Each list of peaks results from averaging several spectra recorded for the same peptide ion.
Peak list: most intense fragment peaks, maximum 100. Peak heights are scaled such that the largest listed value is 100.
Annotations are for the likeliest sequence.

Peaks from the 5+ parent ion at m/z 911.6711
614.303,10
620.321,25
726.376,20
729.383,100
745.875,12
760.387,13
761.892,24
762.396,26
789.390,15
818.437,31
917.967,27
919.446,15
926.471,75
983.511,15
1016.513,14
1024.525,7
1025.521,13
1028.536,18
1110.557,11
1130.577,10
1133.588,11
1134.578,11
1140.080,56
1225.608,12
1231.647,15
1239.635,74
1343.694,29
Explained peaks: 729.383 [y7], 1028.536 [y10 +GEL], 1239.635 [y12 +PN], 620.321 [y12++], 726.376 [b13++], 761.892 [b14++ +A], 818.437 [b15++ +L], 926.471 [b17++ +SE], 1025.521 [b19++ +PT], 1231.647 [b23++], 917.967 [b17-NH3++], 1016.513 [b19-H2O++], 1130.577 [b21-H2O++], 1343.694 [b25-NH3++], 762.396 [b14++ iso1]
Possible peptides:
- VTGGLHQRPEYNVALSEPTLDLAQLPTEVWPNGELPADLASR (60%)
- something else (40%)

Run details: Material from Escherichia coli was analysed. Fragmentation: HCD.